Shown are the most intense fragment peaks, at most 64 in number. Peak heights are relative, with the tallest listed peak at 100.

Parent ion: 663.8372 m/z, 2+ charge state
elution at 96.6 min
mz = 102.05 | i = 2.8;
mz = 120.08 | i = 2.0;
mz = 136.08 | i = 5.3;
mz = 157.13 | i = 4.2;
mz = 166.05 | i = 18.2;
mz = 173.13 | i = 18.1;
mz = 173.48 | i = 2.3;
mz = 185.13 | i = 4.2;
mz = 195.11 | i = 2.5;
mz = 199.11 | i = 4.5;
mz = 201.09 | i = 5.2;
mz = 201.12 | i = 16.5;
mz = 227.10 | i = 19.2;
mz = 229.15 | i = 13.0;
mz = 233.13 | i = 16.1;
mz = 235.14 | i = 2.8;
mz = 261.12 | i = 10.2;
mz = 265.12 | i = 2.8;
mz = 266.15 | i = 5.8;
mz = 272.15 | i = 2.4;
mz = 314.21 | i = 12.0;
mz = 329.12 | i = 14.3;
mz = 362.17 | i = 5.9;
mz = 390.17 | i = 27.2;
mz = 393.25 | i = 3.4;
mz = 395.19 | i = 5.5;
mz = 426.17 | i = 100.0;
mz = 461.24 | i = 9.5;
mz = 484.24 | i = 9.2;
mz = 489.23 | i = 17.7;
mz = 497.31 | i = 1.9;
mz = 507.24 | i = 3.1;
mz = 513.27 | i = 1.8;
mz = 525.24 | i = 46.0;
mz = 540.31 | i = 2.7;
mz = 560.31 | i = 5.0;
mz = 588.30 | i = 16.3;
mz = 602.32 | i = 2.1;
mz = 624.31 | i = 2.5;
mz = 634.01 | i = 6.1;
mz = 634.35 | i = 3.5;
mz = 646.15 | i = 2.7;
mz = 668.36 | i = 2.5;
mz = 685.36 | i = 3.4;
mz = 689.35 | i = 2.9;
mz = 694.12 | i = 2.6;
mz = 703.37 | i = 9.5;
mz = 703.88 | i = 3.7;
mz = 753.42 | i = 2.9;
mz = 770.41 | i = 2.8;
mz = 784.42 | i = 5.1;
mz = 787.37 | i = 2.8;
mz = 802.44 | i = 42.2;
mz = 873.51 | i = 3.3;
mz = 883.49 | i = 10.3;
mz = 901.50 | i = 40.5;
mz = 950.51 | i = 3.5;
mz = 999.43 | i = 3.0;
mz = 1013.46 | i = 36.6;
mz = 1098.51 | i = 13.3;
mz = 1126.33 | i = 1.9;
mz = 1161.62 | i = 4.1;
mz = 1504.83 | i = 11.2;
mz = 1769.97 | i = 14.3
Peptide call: SLLPEYVVPYM[Oxidation]
Assignment confidence: very strong, 99%
PTMs: oxidation on M11; Monoisotopic mass: 1325.6577 Da; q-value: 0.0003; Measured neutral mass: 1325.660 Da; Order not shown by the fragments: S1-L2, P4-E5
Assigned peaks: y1 (166.05), y2 (329.12), y3 (426.17), y4 (525.24), y5 (624.31), y6 (787.37), y8 (1013.46), b2 (201.12), b3 (314.21), b5 (540.31), b6 (703.37), b7 (802.44), b8 (901.50), b10 (1161.62), y2-64 (265.12), y3-64 (362.17), y4-64 (461.24), y5-64 (560.31), b4-18 (393.25), b6-18 (685.36), b7-18 (784.42), b8-18 (883.49), a2 (173.13), a8 (873.51), internal PE-28 (199.11), internal PE (227.10), internal PY-28 (233.13), internal PY (261.12), internal PEY (390.17), internal PEYV (489.23), internal PEYVV (588.30), E immonium (102.05), Y immonium (136.08)

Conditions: The sample derives from Homo sapiens. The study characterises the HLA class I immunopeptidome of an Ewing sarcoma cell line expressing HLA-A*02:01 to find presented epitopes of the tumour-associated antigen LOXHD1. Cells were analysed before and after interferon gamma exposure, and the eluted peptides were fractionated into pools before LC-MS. Experimental condition: run type: fraction series; strain: SK-N-MC expressing HLA-A*02:01; material: cells; health: Ewing sarcoma; treatment: untreated; extract: HLA class I peptides (bb7.2 immunoprecipitation); fraction: 10. Keep in mind that nobody digested this sample with a protease before measuring it. The spectra were recorded on Orbitrap Fusion.